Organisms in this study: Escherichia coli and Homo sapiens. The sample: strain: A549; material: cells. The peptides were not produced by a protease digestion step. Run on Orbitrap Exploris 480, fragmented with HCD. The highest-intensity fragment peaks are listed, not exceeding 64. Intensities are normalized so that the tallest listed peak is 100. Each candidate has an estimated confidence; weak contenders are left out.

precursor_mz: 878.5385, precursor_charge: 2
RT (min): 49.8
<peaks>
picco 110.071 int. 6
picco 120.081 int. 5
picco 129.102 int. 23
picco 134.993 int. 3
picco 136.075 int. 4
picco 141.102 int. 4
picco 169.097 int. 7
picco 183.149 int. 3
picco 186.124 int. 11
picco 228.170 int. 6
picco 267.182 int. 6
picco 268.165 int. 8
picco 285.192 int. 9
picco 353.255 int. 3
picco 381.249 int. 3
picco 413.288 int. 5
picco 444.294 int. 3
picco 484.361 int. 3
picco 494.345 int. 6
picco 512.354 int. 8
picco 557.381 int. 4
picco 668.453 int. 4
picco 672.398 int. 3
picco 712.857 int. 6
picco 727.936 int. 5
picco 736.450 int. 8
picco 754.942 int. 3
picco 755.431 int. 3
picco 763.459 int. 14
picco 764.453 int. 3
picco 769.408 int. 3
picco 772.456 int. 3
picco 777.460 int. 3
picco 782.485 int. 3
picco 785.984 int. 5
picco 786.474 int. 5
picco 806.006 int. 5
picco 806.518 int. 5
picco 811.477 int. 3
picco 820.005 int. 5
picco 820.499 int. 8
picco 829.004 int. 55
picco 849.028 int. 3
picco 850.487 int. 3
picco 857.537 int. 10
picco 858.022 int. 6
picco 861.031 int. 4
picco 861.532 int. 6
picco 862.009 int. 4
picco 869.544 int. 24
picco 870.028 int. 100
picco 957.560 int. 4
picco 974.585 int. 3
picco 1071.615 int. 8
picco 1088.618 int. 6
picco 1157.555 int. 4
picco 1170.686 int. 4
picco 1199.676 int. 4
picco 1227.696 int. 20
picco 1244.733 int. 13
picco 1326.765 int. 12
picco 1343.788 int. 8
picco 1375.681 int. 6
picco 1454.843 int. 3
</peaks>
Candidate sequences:
1. GKVKVGVNGFGRIGRLV (prob. 0.99)
PTMs: none
Precursor mass error: -0.4 ppm
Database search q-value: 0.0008
Organism: Homo sapiens
Measured neutral mass: 1755.062 Da
Matched peaks: Imm-F 120.081; b2-NH3 169.097; b2 186.124; internal KV 228.170; b3-H2O 267.182; b3-NH3 268.165; b3 285.192; b4 413.288; y4 444.294; a5 484.361; b5-H2O 494.345; b5 512.354; y5 557.381; b7 668.453; y13²⁺ 672.398; y14-NH3²⁺ 727.936; y14²⁺ 736.450; b15-NH3²⁺ 754.942; b15²⁺ 763.459; y15-NH3²⁺ 777.460; b8 782.485; y15²⁺ 785.984; b16-NH3²⁺ 811.477; b16²⁺ 820.005; p-H2O²⁺ 869.544; p-NH3²⁺ 870.028; y9-NH3 957.560; y9 974.585; y10-NH3 1071.615; y10 1088.618; y11-NH3 1170.686; y12-NH3 1227.696; y12 1244.733; y13-NH3 1326.765; y13 1343.788; y14-NH3 1454.843